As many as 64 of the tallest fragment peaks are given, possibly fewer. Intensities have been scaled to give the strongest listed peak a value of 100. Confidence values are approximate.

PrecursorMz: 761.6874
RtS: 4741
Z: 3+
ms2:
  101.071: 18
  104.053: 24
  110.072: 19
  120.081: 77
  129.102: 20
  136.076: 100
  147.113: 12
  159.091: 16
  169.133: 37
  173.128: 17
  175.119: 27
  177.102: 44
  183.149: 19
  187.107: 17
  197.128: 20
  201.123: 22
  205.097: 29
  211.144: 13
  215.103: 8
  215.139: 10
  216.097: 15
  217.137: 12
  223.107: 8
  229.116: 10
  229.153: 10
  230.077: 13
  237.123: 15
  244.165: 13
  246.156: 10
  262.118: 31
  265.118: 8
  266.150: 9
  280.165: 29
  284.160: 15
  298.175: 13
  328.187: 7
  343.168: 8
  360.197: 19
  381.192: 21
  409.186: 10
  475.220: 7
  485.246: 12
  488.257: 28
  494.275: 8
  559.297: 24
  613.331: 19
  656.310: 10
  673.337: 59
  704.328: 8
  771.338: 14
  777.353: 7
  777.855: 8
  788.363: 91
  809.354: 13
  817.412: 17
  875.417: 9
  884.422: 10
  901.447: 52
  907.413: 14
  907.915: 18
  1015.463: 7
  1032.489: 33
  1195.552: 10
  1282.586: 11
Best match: GFGFITYSQSYMIDNAQNAR (almost certain)
Mods: none | Formula: C101H147N27O32S | Theoretical neutral mass: 2282.0426 Da | Precursor error: -1.0 ppm | Bond coverage: 14 of 19 | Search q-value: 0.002 | Species: Drosophila melanogaster
Assignments:
immonium Q 101.07
immonium M 104.05
immonium F 120.08
immonium Y 136.08
y1+ 175.12
a2+ 177.10
internal IT-H2O 197.13
internal ID-CO 201.12
b2+ 205.10
internal IT 215.14
internal SQ 216.10
internal ID 229.12
internal DN 230.08
internal TY-CO 237.12
y2+ 246.16
b3+ 262.12
internal TY 265.12
y3-NH3+ 343.17
y3+ 360.20
a4+ 381.19
b4+ 409.19
y4+ 488.26
y5+ 559.30
y6-NH3+ 656.31
y6+ 673.34
y7-NH3+ 771.34
y7+ 788.36
y8-NH3+ 884.42
y8+ 901.45
y9-NH3+ 1015.46
y9+ 1032.49
y10+ 1195.55
y11+ 1282.59

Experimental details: The sample is from Drosophila melanogaster. Proteins were proteolysed with trypsin. Fragmentation was carried out by HCD, with Q Exactive as the instrument.